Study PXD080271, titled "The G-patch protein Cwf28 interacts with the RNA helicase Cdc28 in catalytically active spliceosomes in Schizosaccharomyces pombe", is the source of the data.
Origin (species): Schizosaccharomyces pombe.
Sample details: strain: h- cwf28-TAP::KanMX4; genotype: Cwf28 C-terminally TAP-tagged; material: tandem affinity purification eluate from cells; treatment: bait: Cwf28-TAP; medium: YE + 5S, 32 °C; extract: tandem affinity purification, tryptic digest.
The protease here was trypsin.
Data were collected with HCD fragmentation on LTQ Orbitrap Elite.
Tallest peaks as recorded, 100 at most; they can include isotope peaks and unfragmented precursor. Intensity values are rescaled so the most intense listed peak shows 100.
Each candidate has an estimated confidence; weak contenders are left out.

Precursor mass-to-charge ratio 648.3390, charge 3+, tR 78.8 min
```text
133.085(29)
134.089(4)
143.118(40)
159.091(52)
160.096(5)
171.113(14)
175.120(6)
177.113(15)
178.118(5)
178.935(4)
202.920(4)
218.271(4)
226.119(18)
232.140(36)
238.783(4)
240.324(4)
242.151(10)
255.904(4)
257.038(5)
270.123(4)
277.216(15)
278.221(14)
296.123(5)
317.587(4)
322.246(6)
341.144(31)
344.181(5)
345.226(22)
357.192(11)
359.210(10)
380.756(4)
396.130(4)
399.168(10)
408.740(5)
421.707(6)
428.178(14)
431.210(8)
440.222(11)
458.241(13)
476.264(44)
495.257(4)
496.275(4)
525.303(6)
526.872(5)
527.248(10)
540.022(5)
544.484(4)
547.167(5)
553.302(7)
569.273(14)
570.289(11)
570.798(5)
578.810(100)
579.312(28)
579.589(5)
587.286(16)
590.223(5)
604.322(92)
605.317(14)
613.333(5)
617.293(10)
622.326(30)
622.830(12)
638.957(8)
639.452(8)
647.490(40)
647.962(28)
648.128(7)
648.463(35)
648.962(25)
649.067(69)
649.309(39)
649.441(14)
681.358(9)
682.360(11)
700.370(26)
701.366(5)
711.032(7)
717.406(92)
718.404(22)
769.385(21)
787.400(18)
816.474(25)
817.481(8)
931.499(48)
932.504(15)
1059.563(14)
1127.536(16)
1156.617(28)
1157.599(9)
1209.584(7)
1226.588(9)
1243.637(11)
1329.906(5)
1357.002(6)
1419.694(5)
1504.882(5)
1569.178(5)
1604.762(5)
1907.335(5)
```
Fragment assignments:
| m/z | ion |
|---|---|
| 175.12 | y1 +R |
| 232.14 | y2 +G |
| 345.23 | y3 +L |
| 476.26 | y4 +M |
| 604.32 | y5 +Q |
| 717.41 | y6 +L |
| 359.21 | y6++ |
| 816.47 | y7 +V |
| 408.74 | y7++ |
| 931.50 | y8 +D |
| 1059.56 | y9 +Q |
| 1156.62 | y10 +P |
| 578.81 | y10++ |
| 1243.64 | y11 +S |
| 622.33 | y11++ |
| 171.11 | b2 +GI |
| 357.19 | b3 +W |
| 458.24 | b4 +T |
| 587.29 | b5 +E |
| 700.37 | b6 +L |
| 787.40 | b7 +S |
| 1127.54 | b10 +PQD |
| 1226.59 | b11 +V |
| 570.29 | y10-NH3++ |
| 613.33 | y11-H2O++ |
| 440.22 | b4-H2O |
| 569.27 | b5-H2O |
| 682.36 | b6-H2O |
| 769.39 | b7-H2O |
| 1209.58 | b11-NH3 |
| 143.12 | a2 |
| 226.12 | int. PQ |
| 242.15 | int. LQ |
| 341.14 | int. PQD |
| 344.18 | int. TEL |
| 428.18 | int. SPQD |
| 431.21 | int. TELS |
| 681.36 | int. PQDVLQ |
| 159.09 | imm. W |
| 160.10 | imm. W isotope |
| 579.31 | y10++ isotope |
| 622.83 | y11++ isotope |
| 718.40 | y6 isotope |
| 817.48 | y7 isotope |
| 932.50 | y8 isotope |
Peptide: GIWTELSPQDVLQMLGR
Confidence: very strong
PTMs: none
Calculated mass: 1941.9982 Da
Precursor error: -1.6 ppm
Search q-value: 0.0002
Organism: Schizosaccharomyces pombe
Measured neutral mass: 1941.995 Da